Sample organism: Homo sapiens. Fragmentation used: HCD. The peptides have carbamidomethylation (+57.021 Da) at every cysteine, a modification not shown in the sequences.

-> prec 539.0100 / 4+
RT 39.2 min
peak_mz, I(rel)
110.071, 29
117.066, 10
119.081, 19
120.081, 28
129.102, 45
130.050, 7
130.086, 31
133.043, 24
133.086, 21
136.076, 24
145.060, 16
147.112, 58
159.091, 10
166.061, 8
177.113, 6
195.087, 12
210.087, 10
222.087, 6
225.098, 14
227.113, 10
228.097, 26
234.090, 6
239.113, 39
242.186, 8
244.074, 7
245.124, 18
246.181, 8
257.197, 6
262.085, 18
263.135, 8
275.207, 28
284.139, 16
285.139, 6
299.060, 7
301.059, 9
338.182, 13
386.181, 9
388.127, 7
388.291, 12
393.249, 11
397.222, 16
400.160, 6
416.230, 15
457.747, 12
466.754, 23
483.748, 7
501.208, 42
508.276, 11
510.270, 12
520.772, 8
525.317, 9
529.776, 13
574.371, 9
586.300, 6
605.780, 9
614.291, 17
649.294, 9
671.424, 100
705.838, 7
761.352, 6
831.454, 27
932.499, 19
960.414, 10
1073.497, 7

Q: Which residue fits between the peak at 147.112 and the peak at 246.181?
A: The gap comes to 99.069. The residue that fits is valine (V), residue mass 99.068.

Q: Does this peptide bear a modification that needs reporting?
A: No modification to report.

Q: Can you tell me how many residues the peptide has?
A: Its length is 17 residues.

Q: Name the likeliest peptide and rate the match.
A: {"THFDLELSHLCEYDFVK": 0.90}

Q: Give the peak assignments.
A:
* 110.07 = imm H
* 120.08 = imm F
* 129.10 = y1-H2O
* 130.09 = y1-NH3
* 133.04 = imm C(cam)
* 136.08 = imm Y
* 147.11 = y1
* 239.11 = b2
* 246.18 = y2
* 338.18 = internal LSH
* 386.18 = b3
* 393.25 = y3
* 400.16 = internal HFD
* 501.21 = b4
* 508.28 = y4
* 586.30 = a5
* 605.78 = y9++
* 614.29 = b5
* 649.29 = y10++
* 705.84 = y11++
* 761.35 = y12-H2O++
* 960.41 = y7
* 1073.50 = y8